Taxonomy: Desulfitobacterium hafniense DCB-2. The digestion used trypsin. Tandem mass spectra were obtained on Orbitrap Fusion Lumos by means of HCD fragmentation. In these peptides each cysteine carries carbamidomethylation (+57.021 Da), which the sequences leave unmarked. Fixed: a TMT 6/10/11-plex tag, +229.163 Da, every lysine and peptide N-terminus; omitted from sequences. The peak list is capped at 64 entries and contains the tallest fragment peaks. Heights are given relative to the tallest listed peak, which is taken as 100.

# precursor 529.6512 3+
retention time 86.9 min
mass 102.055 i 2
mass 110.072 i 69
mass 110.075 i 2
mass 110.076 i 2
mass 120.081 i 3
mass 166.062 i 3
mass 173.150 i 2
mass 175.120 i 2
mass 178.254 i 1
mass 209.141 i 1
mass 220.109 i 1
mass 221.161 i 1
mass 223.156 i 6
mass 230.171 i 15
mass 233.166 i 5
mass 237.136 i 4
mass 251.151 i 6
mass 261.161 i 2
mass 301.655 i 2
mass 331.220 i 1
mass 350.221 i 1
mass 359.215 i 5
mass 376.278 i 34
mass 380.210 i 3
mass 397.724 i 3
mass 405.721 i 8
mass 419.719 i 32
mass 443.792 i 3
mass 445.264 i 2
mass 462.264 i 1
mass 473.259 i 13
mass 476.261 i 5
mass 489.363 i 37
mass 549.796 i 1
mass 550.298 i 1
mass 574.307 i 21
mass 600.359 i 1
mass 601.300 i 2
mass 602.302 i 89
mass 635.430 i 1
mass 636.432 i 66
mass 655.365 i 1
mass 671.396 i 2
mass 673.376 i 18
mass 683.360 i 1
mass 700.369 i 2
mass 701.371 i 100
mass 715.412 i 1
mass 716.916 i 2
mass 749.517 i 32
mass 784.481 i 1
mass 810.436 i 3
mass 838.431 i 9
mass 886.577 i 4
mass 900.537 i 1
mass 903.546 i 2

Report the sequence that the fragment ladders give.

Precursor m/z 529.6512 at 3+ works out to 1585.932 Da neutral mass.

y ladder from the C-terminus, baseline water + proton = 19.018:
y1 376.278: +357.260 = K(+229.16)
y2 489.363: +113.085 = L/I
y3 636.432: +147.069 = F
y4 749.517: +113.085 = L/I
y5 886.577: +137.060 = H
From the last y ion to the intact peptide (MH+): 700.36 = a gap that this step does not resolve

b series, read from the N-terminus, beginning at a proton (1.007):
b1 359.215: +358.208 = E with the terminal +229.16
b2 473.259: +114.044 = N
b3 602.302: +129.043 = E
b4 701.371: +99.069 = V
b5 838.431: +137.060 = H

The peptide matched here is ENEVHLFLK; its mass is calculated as 1585.923 Da. Note that the steps do not separate L from I.

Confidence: 0.99
Ions assigned: 102.06 E immonium | 110.07 H immonium | 120.08 F immonium | 209.14 int(VH-CO) | 223.16 int(HL-CO) | 230.17 whole tag | 233.17 int(LF-CO) | 237.14 int(VH) | 251.15 int(HL) | 261.16 int(LF) | 331.22 a1 | 350.22 int(VHL) | 359.22 b1 | 376.28 y1 | 419.72 b5^2+ | 443.79 y5^2+ | 445.26 a2 | 473.26 b2 | 476.26 b6^2+ | 489.36 y2 | 549.80 b7^2+ | 550.30 b7^2+ M+1 | 574.31 a3 | 602.30 b3 | 636.43 y3 | 673.38 a4 | 683.36 b4-H2O | 701.37 b4 | 749.52 y4 | 810.44 a5 | 838.43 b5 | 886.58 y5